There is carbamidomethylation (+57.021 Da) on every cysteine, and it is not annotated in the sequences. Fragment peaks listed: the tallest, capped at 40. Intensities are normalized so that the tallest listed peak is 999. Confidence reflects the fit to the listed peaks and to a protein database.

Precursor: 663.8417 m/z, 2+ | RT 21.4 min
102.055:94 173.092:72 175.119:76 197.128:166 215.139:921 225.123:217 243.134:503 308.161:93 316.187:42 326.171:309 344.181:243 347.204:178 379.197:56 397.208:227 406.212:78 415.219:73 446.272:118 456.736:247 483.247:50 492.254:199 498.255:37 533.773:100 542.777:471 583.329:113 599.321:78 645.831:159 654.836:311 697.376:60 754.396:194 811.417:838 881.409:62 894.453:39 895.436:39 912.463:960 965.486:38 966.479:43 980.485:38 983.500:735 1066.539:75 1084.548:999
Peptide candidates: {"(+42.01)-SLTATGGNHVTAR": "99%"}
Mods: acetylation on the N-terminus | Chemical formula: C54H91N19O20 | Monoisotopic mass: 1325.6688 Da | Error: +0.1 ppm | Share of listed intensity explained: 95% | Protein: Filamin-C (FLNC, Q14315) | Protein positions: 1279-1291 | Species: Homo sapiens
Labelled peaks: 102.055 = a1 | 173.092 = TA internal | 175.119 = y1 | 215.139 = a2 | 225.123 = b2-H2O | 243.134 = b2 | 316.187 = a3 | 326.171 = b3-H2O | 344.181 = b3 | 347.204 = y3 | 397.208 = b4-H2O | 406.212 = y8 2+ | 415.219 = b4 | 446.272 = y4 | 456.736 = y9 2+ | 483.247 = y10-H2O 2+ | 492.254 = y10 2+ | 498.255 = b5-H2O | 533.773 = y11-H2O 2+ | 542.777 = y11 2+ | 583.329 = y5 | 599.321 = y12 2+ | 654.836 = precursor-H2O 2+ | 697.376 = y6 | 754.396 = y7 | 811.417 = y8 | 881.409 = b9 | 894.453 = y9-H2O | 895.436 = y9-NH3 | 912.463 = y9 | 965.486 = y10-H2O | 966.479 = y10-NH3 | 980.485 = b10 | 983.500 = y10 | 1066.539 = y11-H2O | 1084.548 = y11

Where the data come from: The analysed material came from Homo sapiens. Proteins were subjected to digestion with trypsin. Fragmentation method: HCD.